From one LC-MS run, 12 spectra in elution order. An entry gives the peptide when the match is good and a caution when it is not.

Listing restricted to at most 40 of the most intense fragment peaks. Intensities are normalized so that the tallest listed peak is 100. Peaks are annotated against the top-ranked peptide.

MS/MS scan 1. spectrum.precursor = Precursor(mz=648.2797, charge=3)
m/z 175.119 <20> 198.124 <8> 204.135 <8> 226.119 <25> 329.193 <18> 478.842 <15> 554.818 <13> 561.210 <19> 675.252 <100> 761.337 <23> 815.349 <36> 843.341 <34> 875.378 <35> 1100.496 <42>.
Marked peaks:
175.119 → y1 +R
329.193 → y3 +PG
761.337 → y8
875.378 → y9 +N
1100.496 → y11 +PQ
561.210 → b4
675.252 → b5 +N
843.341 → b7 +PA
815.349 → a7
198.124 → PQ-CO internal
226.119 → PQ internal
First choice: REC(cam)N(deam)NPAPQNGGASC(cam)PGR
Confidence: fair
Lower-ranked matches: REC(cam)NN(deam)PAPQNGGASC(cam)PGR [speculative]

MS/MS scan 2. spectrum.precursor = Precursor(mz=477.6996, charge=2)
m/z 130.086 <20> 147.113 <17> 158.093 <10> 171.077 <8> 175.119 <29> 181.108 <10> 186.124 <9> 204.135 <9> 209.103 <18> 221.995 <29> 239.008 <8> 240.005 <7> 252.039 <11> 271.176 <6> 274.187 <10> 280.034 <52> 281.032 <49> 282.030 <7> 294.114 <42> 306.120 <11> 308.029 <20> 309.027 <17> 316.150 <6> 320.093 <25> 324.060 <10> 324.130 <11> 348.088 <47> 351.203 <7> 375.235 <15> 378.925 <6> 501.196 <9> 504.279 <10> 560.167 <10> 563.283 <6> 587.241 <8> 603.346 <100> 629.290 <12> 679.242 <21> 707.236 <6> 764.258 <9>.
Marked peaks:
147.113 → y1 +K
209.103 → b2 +HA
348.088 → b3 +D(al)
560.167 → b5 +PD
707.236 → b6 +F
130.086 → y1-NH3
181.108 → a2
320.093 → a3
679.242 → a6
First choice: HADPDFTK, carrying an aluminium ion in place of three protons (+23.958 Da) at an undetermined site
Confidence: good
Lower-ranked matches: -

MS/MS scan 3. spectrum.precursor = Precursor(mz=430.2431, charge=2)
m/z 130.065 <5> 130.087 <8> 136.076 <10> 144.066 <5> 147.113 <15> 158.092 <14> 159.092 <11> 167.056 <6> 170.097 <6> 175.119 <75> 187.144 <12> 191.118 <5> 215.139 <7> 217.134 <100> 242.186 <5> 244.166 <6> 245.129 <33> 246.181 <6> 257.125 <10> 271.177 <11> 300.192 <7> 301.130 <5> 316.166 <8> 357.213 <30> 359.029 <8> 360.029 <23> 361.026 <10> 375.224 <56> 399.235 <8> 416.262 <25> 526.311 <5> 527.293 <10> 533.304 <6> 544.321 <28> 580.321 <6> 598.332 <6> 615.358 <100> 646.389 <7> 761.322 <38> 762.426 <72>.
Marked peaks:
175.119 → y1 +R
416.262 → y4 +GAL
544.321 → y5 +Q
615.358 → y6 +A
762.426 → y7 +F
245.129 → b2 +PF
316.166 → b3 +A
158.092 → y1-NH3
271.177 → y2-NH3
399.235 → y4-NH3
527.293 → y5-NH3
598.332 → y6-NH3
217.134 → a2
257.125 → AQG internal
First choice: PFAQGALR
Confidence: firm
Lower-ranked matches: -

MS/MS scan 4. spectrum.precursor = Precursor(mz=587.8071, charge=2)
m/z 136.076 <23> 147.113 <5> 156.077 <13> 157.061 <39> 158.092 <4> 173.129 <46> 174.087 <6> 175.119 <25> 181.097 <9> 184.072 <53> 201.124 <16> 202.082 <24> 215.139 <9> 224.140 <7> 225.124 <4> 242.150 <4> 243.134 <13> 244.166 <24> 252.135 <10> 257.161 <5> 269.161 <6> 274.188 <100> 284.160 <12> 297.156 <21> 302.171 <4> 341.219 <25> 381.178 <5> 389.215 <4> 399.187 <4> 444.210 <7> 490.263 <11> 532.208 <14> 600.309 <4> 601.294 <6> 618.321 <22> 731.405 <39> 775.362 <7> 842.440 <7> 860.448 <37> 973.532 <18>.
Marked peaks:
175.119 → y1 +R
274.188 → y2 +V
389.215 → y3 +D
490.263 → y4 +T
618.321 → y5 +Q
731.405 → y6 +L
860.448 → y7 +E
973.532 → y8 +L
202.082 → b2 +(cam)-GS
444.210 → b4 +LE
158.092 → y1-NH3
257.161 → y2-NH3
600.309 → y5-H2O
601.294 → y5-NH3
842.440 → y7-H2O
184.072 → b2-H2O
297.156 → b3-H2O
174.087 → a2
173.129 → SL-CO internal
201.124 → SL internal
215.139 → LE-CO internal
225.124 → LE-H2O internal
242.150 → LQ internal
243.134 → LE internal
First choice: (cam)-GSLELQTDVR
Confidence: fair
Lower-ranked matches: -

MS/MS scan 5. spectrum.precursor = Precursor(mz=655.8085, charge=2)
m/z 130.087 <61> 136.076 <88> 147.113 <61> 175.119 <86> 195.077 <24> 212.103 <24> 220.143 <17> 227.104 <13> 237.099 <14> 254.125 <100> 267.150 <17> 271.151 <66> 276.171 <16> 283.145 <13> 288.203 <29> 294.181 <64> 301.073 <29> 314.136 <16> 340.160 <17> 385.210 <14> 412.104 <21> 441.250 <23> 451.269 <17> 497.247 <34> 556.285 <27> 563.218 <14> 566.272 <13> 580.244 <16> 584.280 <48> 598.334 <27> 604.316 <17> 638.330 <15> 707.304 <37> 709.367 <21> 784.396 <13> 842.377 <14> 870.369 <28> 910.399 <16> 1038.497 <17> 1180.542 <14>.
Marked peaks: nothing assigned
First choice: none found

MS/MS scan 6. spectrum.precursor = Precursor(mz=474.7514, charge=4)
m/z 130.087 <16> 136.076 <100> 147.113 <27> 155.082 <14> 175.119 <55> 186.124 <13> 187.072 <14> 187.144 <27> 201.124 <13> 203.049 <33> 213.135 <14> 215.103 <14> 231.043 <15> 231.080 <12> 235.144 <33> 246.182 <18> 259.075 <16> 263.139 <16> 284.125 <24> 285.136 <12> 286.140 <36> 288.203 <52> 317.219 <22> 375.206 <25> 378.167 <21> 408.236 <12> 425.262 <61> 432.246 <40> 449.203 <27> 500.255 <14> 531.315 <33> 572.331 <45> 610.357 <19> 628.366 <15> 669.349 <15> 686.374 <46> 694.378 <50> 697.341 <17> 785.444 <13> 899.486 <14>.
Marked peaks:
175.119 → y1 +R
288.203 → y2 +L
425.262 → y3 +H
213.135 → y3++
572.331 → y4 +F
686.374 → y5 +N
785.444 → y6 +V
899.486 → y7 +N
259.075 → b2 +M(ox)E(-h2o)
500.255 → b4 +LK
408.236 → y3-NH3
669.349 → y5-NH3
231.080 → a2
284.125 → PGE internal
First choice: M(ox)E(-h2o)LKPGETLNVNFHLR
Confidence: fair
Lower-ranked matches: -

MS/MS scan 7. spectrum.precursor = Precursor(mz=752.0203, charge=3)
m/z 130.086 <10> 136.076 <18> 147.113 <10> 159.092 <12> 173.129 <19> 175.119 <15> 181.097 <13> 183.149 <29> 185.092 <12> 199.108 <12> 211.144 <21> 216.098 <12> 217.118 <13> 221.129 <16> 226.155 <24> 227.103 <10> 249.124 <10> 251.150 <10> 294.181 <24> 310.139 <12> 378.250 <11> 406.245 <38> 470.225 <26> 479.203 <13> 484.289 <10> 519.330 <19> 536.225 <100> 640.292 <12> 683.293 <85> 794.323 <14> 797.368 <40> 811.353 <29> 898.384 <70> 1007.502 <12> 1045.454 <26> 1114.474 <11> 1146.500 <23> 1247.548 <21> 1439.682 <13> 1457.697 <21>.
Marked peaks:
175.119 → y1 +R
479.203 → y4 +SC(cam)G
536.225 → y5 +G
683.293 → y6 +F
811.353 → y7 +Q
898.384 → y8 +S
1045.454 → y9 +F
1146.500 → y10 +T
1247.548 → y11 +T
1457.697 → y13 +PL
226.155 → b2 +PK
470.225 → b4 +ED
797.368 → b7 +PTE
1007.502 → b9 +PL
794.323 → y7-NH3
1439.682 → y13-H2O
227.103 → b4-NH3++
181.097 → PT-H2O internal
183.149 → PL-CO internal
199.108 → PT internal
211.144 → PL internal
216.098 → SQ internal
221.129 → TF-CO internal
249.124 → TF internal
First choice: PKEDPTEPLTTFSQFGSC(cam)GR
Confidence: firm
Lower-ranked matches: -

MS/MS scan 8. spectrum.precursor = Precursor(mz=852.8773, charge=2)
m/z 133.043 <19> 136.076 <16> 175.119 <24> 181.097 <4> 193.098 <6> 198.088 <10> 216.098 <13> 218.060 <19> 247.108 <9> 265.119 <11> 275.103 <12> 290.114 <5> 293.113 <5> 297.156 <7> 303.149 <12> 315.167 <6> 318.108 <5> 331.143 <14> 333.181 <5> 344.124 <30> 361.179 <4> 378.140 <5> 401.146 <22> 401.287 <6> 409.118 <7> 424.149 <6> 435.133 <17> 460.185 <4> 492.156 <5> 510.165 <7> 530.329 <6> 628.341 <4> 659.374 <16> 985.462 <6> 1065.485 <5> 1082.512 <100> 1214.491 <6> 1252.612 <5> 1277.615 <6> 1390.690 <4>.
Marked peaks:
175.119 → y1 +R
401.287 → y3 +LL
530.329 → y4 +E
659.374 → y5 +E
985.462 → y9
1082.512 → y10 +P
1252.612 → y12 +GI
293.113 → b2 +EY
510.165 → b4 +C(cam)G
1065.485 → y10-NH3
275.103 → b2-H2O
435.133 → b3-H2O
492.156 → b4-H2O
265.119 → a2
218.060 → C(cam)G internal
331.143 → C(cam)GI internal
424.149 → PGDGD(-h2o) internal
133.043 → Imm-C(cam)
136.076 → Imm-Y
First choice: EYC(cam)GIPGDGD(-h2o)EELLR
Confidence: tentative
Lower-ranked matches: EYC(cam)GIPGD(-h2o)GDEELLR [tentative]

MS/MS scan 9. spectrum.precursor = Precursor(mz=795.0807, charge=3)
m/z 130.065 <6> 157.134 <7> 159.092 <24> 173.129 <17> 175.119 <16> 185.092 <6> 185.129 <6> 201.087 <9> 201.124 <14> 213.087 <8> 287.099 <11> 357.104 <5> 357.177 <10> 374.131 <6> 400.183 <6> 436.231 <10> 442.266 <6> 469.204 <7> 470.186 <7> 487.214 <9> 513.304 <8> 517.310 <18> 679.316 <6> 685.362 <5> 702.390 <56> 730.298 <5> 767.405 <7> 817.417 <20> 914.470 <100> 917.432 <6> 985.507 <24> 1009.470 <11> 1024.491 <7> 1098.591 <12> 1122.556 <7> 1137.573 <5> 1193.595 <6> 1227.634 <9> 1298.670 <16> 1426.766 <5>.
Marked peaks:
175.119 → y1 +R
517.310 → y5
702.390 → y7 +GQ
817.417 → y8 +D
914.470 → y9 +P
985.507 → y10 +A
1098.591 → y11 +L
1227.634 → y12 +E
1298.670 → y13 +A
1426.766 → y14 +K
201.124 → b2 +IS
487.214 → b5 +N(deam)GN
685.362 → y7-NH3
469.204 → b5-H2O
470.186 → b5-NH3
173.129 → a2
157.134 → LA-CO internal
185.092 → PD-CO internal
185.129 → LA internal
201.087 → AE internal
213.087 → PD internal
287.099 → N(deam)GN internal
357.177 → IQD internal
374.131 → SN(deam)GN internal
400.183 → N(deam)GNI internal
442.266 → LKAE internal
First choice: ISN(deam)GNIQDLKAELAPDGQGATLR picked at isotope +1
Confidence: fair
Lower-ranked matches: ISNGN(deam)IQDLKAELAPDGQGATLR picked at isotope +1 [speculative]

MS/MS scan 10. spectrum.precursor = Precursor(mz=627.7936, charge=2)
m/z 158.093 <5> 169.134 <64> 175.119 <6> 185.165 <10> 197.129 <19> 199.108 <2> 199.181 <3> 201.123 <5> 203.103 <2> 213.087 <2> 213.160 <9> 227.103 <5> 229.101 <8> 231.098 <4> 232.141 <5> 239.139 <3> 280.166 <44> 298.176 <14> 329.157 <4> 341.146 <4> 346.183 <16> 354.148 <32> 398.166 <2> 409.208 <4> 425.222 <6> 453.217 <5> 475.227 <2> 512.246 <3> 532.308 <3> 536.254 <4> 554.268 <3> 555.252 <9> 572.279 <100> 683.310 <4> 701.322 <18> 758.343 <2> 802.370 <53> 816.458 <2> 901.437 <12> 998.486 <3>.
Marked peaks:
175.119 → y1 +R
232.141 → y2 +G
346.183 → y3 +N
475.227 → y4 +E
572.279 → y5 +P
701.322 → y6 +E
802.370 → y7 +T
901.437 → y8 +V
998.486 → y9 +P
354.148 → b3 +C(pyrocam)LP
453.217 → b4 +V
554.268 → b5 +T
683.310 → b6 +E
158.093 → y1-NH3
329.157 → y3-NH3
555.252 → y5-NH3
536.254 → b5-H2O
229.101 → a2
425.222 → a4
169.134 → PV-CO internal
197.129 → PV internal
199.108 → EP-CO internal
201.123 → VT internal
203.103 → TE-CO internal
213.087 → TE-H2O internal
227.103 → EP internal
231.098 → TE internal
280.166 → PVT-H2O internal
298.176 → PVT internal
341.146 → PEN internal
398.166 → PENG internal
First choice: C(pyrocam)LPVTEPENGR
Confidence: fair
Lower-ranked matches: -

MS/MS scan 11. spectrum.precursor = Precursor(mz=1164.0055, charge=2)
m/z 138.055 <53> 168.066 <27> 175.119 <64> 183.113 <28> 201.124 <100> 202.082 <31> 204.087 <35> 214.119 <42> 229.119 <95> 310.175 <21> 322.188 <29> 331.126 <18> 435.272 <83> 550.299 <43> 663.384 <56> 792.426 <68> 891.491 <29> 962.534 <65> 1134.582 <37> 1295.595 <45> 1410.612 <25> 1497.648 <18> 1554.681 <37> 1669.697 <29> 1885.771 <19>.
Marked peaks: nothing assigned
First choice: no reliable match

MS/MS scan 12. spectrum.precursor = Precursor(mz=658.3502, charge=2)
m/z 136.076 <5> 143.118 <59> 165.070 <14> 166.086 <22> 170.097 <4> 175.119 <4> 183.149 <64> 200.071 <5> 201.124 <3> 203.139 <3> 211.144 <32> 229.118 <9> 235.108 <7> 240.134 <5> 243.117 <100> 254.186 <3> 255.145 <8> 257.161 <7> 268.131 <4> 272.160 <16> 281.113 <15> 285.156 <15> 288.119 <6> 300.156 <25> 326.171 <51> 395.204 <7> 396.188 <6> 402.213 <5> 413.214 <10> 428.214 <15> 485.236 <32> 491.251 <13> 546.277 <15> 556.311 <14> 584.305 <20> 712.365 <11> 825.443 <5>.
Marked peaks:
166.086 → y1 +F
281.113 → y2 +D
491.251 → y4 +PL
300.156 → b2 +(cam)-LE
428.214 → b3 +Q
485.236 → b4 +G
584.305 → b5 +V
712.365 → b6 +Q
825.443 → b7 +L
143.118 → a1
272.160 → a2
556.311 → a5
285.156 → QGV internal
326.171 → PLD internal
413.214 → QGVQ internal
First choice: (cam)-LEQGVQLPLDF
Confidence: fair
Lower-ranked matches: -

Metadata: The sample was taken from Equus caballus. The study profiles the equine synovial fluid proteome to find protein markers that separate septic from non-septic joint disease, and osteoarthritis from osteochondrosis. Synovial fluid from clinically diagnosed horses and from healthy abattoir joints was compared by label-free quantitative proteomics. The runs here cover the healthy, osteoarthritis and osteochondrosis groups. Synovial fluid treated with hyaluronidase, low-abundance proteins enriched with ProteoMiner beads, on-bead trypsin digestion with RapiGest; nano-LC C18 2 h gradient, Q Exactive HF positive DDA top12 HCD; Progenesis QI label-free quantification. Conditions of this sample: material: synovial fluid; health: osteochondrosis; extract: ProteoMiner low-abundance protein enrichment, on-bead tryptic digest. Enzyme: trypsin.